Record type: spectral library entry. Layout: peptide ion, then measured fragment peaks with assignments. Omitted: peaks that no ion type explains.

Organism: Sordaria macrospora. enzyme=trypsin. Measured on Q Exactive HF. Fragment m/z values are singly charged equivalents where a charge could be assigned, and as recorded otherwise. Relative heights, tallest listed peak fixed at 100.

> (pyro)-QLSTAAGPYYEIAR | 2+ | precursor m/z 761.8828
136.076  19 <immonium Y>
143.081  5 <int. AA>
155.081  4 <int. GP>
173.092  3 <int. TA>
173.128  4 <int. LS-CO>
175.119  11 <y1>
197.129  7 <a2>
201.123  5 <int. LS>
225.123  5 <b2>
226.119  3 <int. AGP>
233.129  4 <int. PY-CO>
246.156  6 <y2>
261.123  3 <int. PY>
294.145  4 <b3-H2O>
312.155  5 <b3>
359.240  5 <y3>
395.192  50 <b4-H2O>
413.203  12 <b4>
466.230  41 <b5-H2O>
488.286  6 <y4>
555.271  6 <b6>
651.349  9 <y5>
691.338  5 <b8-H2O>
814.407  4 <y6>
911.463  48 <y7>
951.454  3 <y8-NH3>
968.484  100 <y8>
1039.522  77 <y9>
1110.559  20 <y10>
Estimated probability: 0.99

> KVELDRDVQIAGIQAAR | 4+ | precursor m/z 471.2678
143.118  12 <int. GI-CO>
158.092  6 <y1-NH3>
171.112  5 <int. GI>
175.119  22 <y1>
185.128  2 <int. IA>
242.150  2 <int. QI>
246.156  9 <y2>
317.193  35 <y3>
427.240  6 <y4-H2O>
445.252  68 <y4>
590.327  2 <b10-NH3++>
615.357  51 <y6>
634.354  2 <b11++>
662.871  11 <b12++>
686.394  9 <y7>
955.522  18 <b8>
1055.585  13 <a9>
1066.554  16 <b9-NH3>
1083.579  100 <b9>
1196.666  29 <b10>
Estimated probability: 0.99